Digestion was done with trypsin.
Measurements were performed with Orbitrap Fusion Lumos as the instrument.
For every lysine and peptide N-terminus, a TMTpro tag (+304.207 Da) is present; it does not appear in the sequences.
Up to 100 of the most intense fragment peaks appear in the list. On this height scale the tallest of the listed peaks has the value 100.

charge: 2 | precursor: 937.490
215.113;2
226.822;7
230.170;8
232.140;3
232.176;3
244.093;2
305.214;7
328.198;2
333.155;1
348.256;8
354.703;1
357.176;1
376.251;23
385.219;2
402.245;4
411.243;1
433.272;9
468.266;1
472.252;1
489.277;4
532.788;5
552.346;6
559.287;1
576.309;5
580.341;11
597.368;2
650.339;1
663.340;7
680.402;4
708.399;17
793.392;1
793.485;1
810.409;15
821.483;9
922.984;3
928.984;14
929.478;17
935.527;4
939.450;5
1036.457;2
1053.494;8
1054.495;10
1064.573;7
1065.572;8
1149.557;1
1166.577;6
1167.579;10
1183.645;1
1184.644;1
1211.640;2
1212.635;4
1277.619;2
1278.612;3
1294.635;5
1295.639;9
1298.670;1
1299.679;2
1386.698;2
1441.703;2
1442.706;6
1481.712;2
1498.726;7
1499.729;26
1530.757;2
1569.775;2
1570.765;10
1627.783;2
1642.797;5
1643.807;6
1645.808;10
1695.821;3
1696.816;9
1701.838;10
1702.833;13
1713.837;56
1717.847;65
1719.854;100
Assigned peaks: {"y2+ +GR": 232.140, "y4+ +GL": 402.245, "y5+ +S": 489.277, "y6+ +S": 576.309, "y7+ +S": 663.340, "y8+ +F": 810.409, "y9+ +E": 939.450, "y10+ +N": 1053.494, "y11+ +L": 1166.577, "y12+ +Q": 1294.635, "y13+ +F": 1441.703, "y14+ +G": 1498.726, "b1+ +A": 376.251, "b2+ +G": 433.272, "b3+ +F": 580.341, "b4+ +Q": 708.399, "b5+ +L": 821.483, "b6+ +N": 935.527, "b7+ +E": 1064.573, "b8+ +F": 1211.640, "b9+ +S": 1298.670, "y2-NH3+": 215.113, "y3-NH3+": 328.198, "y4-NH3+": 385.219, "y5-NH3+": 472.252, "y6-NH3+": 559.287, "y11-NH3+": 1149.557, "y12-NH3+": 1277.619, "y14-NH3+": 1481.712, "a1+": 348.256, "a3+": 552.346, "a4+": 680.402, "a5+": 793.485, "a8+": 1183.645, "parent-NH3++": 928.984, "internal GFQ": 333.155, "internal LNE": 357.176, "cleaved tag": 305.214, "parent-NH3++ iso1": 929.478, "y10+ iso1": 1054.495, "b7+ iso1": 1065.572, "a8+ iso1": 1184.644, "y12-NH3+ iso1": 1278.612}
Proposed peptide: AGFQLNEFSSSGLGR, 99%
Modifications: only the fixed ones
Monoisotopic mass: 1872.9655 Da
Share of listed intensity explained: 39%
Bonds covered: 12 of 14
Measured neutral mass: 1872.965 Da
Order taken from the database: G12-L13, G14-R15